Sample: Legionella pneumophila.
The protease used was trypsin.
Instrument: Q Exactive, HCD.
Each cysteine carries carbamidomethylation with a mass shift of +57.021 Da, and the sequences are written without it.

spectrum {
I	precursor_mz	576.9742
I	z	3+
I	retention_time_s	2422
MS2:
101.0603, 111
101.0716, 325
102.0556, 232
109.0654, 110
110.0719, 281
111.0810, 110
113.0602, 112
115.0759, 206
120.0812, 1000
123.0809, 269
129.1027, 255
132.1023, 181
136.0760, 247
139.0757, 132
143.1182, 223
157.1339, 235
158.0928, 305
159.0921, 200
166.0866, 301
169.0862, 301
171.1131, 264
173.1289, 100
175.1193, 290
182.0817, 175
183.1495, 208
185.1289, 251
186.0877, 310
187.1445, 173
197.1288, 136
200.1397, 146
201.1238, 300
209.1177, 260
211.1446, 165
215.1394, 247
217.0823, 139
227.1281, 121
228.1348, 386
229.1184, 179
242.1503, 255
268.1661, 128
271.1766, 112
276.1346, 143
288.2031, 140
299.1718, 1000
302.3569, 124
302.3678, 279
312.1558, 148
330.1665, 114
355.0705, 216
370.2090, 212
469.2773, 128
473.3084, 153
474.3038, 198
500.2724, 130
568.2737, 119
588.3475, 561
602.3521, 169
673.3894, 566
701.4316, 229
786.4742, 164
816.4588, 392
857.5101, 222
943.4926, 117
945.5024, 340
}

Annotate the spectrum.
175.1193 is y1, 288.2031 is y2, 474.3038 is y4, 588.3475 is y5, 701.4316 is y6, 816.4588 is y7, 945.5024 is y8, 186.0877 is b2, 299.1718 is b3, 370.2090 is b4, 469.2773 is b5, 158.0928 is a2, 271.1766 is a3, 102.0556 is Imm-E

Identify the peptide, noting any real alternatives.
NAIAVSEVEDLNSVIR - fairly high, 90%

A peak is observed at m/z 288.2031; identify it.
Identity of m/z 288.2031: y2 - the last 2 residues (IR), charge 1+.